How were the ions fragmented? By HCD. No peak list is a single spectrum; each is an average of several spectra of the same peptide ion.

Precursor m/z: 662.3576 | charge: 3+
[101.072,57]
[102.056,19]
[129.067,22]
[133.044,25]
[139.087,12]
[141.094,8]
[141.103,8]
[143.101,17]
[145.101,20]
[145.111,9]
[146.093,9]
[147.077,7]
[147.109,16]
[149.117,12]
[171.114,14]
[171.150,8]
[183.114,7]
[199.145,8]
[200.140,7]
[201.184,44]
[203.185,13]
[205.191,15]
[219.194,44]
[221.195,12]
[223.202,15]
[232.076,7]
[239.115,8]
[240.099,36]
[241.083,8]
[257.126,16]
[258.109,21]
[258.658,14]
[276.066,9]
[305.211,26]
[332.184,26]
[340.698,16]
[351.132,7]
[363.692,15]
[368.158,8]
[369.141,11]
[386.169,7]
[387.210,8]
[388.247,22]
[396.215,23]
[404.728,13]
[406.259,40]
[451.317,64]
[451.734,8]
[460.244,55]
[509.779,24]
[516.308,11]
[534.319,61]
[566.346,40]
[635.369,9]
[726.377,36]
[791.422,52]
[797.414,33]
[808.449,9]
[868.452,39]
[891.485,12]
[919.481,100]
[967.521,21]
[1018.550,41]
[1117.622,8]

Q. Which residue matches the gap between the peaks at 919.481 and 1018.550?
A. The interval measures 99.069 and matches valine (V), residue mass 99.068.

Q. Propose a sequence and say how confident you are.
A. (itraq8)-TQEQQVVAAC(cam)DK(itraq8)
Confidence in the match: high, 99%

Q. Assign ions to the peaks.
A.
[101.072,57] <imm Q>
[102.056,19] <imm E>
[129.067,22] <n/a>
[133.044,25] <imm C(cam)>
[139.087,12] <n/a>
[141.094,8] <n/a>
[141.103,8] <n/a>
[143.101,17] <n/a>
[145.101,20] <n/a>
[145.111,9] <n/a>
[146.093,9] <n/a>
[147.077,7] <n/a>
[147.109,16] <n/a>
[149.117,12] <n/a>
[171.114,14] <int VA>
[171.150,8] <int VV-CO>
[183.114,7] <n/a>
[199.145,8] <int VV>
[200.140,7] <n/a>
[201.184,44] <n/a>
[203.185,13] <n/a>
[205.191,15] <n/a>
[219.194,44] <n/a>
[221.195,12] <n/a>
[223.202,15] <n/a>
[232.076,7] <int AC(cam)>
[239.115,8] <n/a>
[240.099,36] <int QE-H2O>
[241.083,8] <n/a>
[257.126,16] <int QQ>
[258.109,21] <int QE>
[258.658,14] <n/a>
[276.066,9] <int C(cam)D>
[305.211,26] <cleaved tag>
[332.184,26] <n/a>
[340.698,16] <n/a>
[351.132,7] <n/a>
[363.692,15] <y3++>
[368.158,8] <int QEQ-H2O>
[369.141,11] <n/a>
[386.169,7] <int QEQ>
[387.210,8] <n/a>
[388.247,22] <n/a>
[396.215,23] <n/a>
[404.728,13] <n/a>
[406.259,40] <b1>
[451.317,64] <y1>
[451.734,8] <n/a>
[460.244,55] <n/a>
[509.779,24] <n/a>
[516.308,11] <b2-H2O>
[534.319,61] <b2>
[566.346,40] <y2>
[635.369,9] <a3>
[726.377,36] <y3>
[791.422,52] <b4>
[797.414,33] <y4>
[808.449,9] <n/a>
[868.452,39] <y5>
[891.485,12] <a5>
[919.481,100] <b5>
[967.521,21] <y6>
[1018.550,41] <b6>
[1117.622,8] <b7>

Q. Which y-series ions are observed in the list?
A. y1, y2, y3, y4, y5 and y6.